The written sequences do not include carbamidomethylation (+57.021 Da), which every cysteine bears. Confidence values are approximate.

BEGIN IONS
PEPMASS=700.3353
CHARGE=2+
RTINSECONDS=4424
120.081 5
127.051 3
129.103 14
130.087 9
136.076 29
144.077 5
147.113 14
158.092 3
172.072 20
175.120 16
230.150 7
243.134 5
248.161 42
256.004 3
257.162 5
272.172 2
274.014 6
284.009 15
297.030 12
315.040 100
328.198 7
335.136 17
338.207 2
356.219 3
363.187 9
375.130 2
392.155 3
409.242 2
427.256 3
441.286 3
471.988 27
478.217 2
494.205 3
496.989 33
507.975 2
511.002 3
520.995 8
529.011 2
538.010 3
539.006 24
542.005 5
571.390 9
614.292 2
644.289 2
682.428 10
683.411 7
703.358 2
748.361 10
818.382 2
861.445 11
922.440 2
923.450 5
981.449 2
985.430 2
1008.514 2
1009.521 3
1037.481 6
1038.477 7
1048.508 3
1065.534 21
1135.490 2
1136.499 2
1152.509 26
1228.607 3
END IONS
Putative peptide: NGYGFINRN(+0.98)DTK
P(correct): 95%
Mods: deamidation on N9 | Chemical formula: C60H90N18O21 | Calculated mass: 1398.6528 Da | Precursor error: +2.3 ppm | Bonds covered: 9 of 11 | Precursor neutral mass: 1398.656 Da | Residues the ladder does not order: N1-G2, N7-R8
Assignments: 120.081: imm. F; 129.103: y1-H2O; 130.087: y1-NH3; 136.076: imm. Y; 144.077: a2; 147.113: y1; 172.072: b2; 230.150: y2-H2O; 248.161: y2; 335.136: b3; 363.187: y3; 375.130: b4-NH3; 392.155: b4; 478.217: y4; 748.361: y6; 861.445: y7; 1008.514: y8; 1009.521: y8 iso1; 1037.481: b9; 1038.477: b9 iso1; 1048.508: y9-NH3; 1065.534: y9; 1135.490: b10-NH3; 1136.499: b10-NH3 iso1; 1152.509: b10; 1228.607: y10

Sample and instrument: The sample is from Homo sapiens. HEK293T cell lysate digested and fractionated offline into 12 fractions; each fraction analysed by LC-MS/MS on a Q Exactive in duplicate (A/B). Recorded for this sample: strain: HEK293T; material: cells; method: Q Exactive, data-dependent MS/MS. Protein digestion was performed with trypsin. Fragmentation by HCD.